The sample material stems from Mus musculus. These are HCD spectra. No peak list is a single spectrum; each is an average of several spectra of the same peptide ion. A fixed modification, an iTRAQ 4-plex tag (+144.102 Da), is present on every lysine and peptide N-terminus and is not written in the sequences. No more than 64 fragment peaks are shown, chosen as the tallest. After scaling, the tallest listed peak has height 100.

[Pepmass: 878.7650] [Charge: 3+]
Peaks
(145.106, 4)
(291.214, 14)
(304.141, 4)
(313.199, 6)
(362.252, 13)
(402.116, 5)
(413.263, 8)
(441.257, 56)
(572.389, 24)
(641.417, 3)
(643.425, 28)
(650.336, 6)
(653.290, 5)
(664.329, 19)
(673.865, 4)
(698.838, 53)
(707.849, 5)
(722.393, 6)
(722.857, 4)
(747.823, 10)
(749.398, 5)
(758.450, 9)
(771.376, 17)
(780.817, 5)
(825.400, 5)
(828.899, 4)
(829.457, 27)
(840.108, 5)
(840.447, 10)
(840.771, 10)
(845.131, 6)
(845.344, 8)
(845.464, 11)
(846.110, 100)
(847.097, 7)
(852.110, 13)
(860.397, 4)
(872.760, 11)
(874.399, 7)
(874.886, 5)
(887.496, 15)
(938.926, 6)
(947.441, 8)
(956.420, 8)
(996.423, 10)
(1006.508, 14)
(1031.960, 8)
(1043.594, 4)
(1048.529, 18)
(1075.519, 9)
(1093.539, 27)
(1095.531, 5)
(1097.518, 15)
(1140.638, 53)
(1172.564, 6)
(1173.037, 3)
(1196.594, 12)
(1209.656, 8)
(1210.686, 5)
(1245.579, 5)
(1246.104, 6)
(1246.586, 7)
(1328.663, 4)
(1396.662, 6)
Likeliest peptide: PAQPPNAGESPHS(+79.97)PGVEDAPIAK
Conf.: confident, 99%
PTMs: phosphorylation on S13
Molecular formula: C106[13C]6H177N30[15N]2O39P
Calculated mass: 2633.2730 Da
Matched intensity: 74%
Cleavages seen: 14 of 22
Source protein: LIM domain and actin-binding protein 1 (Lima1, Q9ERG0)
Order taken from the database: P1-A2, P4-E9, G15-V16, P20-I21
What each peak is: 145.106 -> cleaved tag | 291.214 -> y1 | 313.199 -> b2 | 362.252 -> y2 | 402.116 -> internal PHS(+79.97) | 413.263 -> a3 | 441.257 -> b3 | 572.389 -> y4 | 643.425 -> y5 | 664.329 -> b12^2 | 673.865 -> y12-H3PO4^2 | 698.838 -> b13-H3PO4^2 | 722.393 -> y13-H3PO4^2 | 722.857 -> y12^2 | 747.823 -> b13^2 | 758.450 -> y6 | 771.376 -> y13^2 | 846.110 -> parent-H3PO4^3 | 872.760 -> parent-H2O^3 | 874.399 -> b16^2 | 874.886 -> b16^2 M+1 | 887.496 -> y7 | 938.926 -> b17^2 | 947.441 -> b18-H3PO4^2 | 1006.508 -> b9 | 1031.960 -> b19^2 | 1043.594 -> y9 | 1048.529 -> y20-H3PO4^2 | 1075.519 -> b10-H2O | 1093.539 -> b10 | 1097.518 -> y20^2 | 1140.638 -> y10 | 1209.656 -> y11-H3PO4 | 1396.662 -> b13-H3PO4